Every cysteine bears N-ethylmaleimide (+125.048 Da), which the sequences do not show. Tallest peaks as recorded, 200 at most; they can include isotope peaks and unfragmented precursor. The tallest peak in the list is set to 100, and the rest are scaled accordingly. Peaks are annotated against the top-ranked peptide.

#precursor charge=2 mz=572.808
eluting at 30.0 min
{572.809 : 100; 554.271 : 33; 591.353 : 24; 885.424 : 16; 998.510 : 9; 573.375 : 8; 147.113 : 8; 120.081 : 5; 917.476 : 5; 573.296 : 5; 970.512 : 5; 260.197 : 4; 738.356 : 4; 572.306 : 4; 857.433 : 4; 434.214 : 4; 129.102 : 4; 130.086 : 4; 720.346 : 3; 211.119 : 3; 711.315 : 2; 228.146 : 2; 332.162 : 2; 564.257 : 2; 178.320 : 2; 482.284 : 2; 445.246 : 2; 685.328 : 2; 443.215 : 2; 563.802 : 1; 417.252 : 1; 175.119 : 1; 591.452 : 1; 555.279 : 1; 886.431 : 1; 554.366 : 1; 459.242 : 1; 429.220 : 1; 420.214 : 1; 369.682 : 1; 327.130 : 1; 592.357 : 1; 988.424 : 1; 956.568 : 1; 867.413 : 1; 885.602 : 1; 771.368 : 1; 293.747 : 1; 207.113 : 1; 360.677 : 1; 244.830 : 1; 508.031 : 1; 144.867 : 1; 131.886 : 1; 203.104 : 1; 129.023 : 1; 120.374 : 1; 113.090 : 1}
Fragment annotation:
- 147.11: y1
- 260.20: y2
- 591.35: y5
- 917.48: y8
- 459.24: y8²⁺
- 228.15: b2
- 554.27: b5
- 738.36: b7
- 369.68: b7²⁺
- 885.42: b8
- 443.22: b8²⁺
- 998.51: b9
- 129.10: y1-H2O
- 130.09: y1-NH3
- 211.12: b2-NH3
- 720.35: b7-H2O
- 360.68: b7-H2O²⁺
- 867.41: b8-H2O
- 434.21: b8-H2O²⁺
- 857.43: a8
- 970.51: a9
- 563.80: p-H2O²⁺
- 572.81: p²⁺
- 327.13: int. PND
- 332.16: int. PSF
- 445.25: int. PSFI
- 120.08: imm(F)
- 555.28: b5 isotope
- 592.36: y5 isotope
- 886.43: b8 isotope
Ranking: {"ARPNDPSFIK": "99%"}
Modifications: none; Calculated monoisotopic mass: 1143.6037 Da; Explained intensity: 86%; Cleavages seen: 5 of 9; Measured neutral mass: 1143.601 Da; Stretches of unproven order: A1-R2, P3-D5, P6-S7

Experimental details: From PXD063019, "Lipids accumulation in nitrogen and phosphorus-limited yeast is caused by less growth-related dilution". Organisms in this study: Yarrowia lipolytica and Rhodotorula toruloides. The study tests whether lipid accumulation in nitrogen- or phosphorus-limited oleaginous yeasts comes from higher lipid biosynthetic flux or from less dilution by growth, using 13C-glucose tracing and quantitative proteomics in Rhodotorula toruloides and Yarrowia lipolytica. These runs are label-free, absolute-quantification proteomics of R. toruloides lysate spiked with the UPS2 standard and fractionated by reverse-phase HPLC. Conditions of this sample: strain: IFO0880; material: cells; method: label-free data-dependent acquisition, Orbitrap Fusion Lumos. Digest: trypsin. The technique used to fragment the peptides was HCD.